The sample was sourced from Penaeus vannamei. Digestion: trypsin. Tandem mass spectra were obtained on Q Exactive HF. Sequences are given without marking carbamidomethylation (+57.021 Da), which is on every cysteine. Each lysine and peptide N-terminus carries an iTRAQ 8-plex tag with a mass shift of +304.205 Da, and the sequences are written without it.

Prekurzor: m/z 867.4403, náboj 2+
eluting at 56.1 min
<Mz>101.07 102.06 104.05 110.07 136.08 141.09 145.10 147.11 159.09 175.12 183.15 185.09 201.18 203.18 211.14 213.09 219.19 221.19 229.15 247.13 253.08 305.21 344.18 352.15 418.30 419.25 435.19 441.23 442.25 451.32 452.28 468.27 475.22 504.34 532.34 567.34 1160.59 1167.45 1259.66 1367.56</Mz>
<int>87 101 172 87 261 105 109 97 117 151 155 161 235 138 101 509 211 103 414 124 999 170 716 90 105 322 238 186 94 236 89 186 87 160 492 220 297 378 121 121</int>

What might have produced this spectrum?
NLPWETDVMPDL (prob. 99%)

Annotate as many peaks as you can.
{"344.18": "y3", "532.34": "b2", "419.25": "b1", "1160.59": "b7", "104.05": "imm. M", "504.34": "a2", "247.13": "y2", "1259.66": "b8", "159.09": "imm. W", "102.06": "imm. E", "475.22": "y4"}

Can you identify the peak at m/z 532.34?
Assignment for m/z 532.34: b2, i.e. the first 2 residues (NL), charge 1+.

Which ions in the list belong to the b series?
b1, b2, b7 and b8.

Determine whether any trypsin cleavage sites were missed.
No.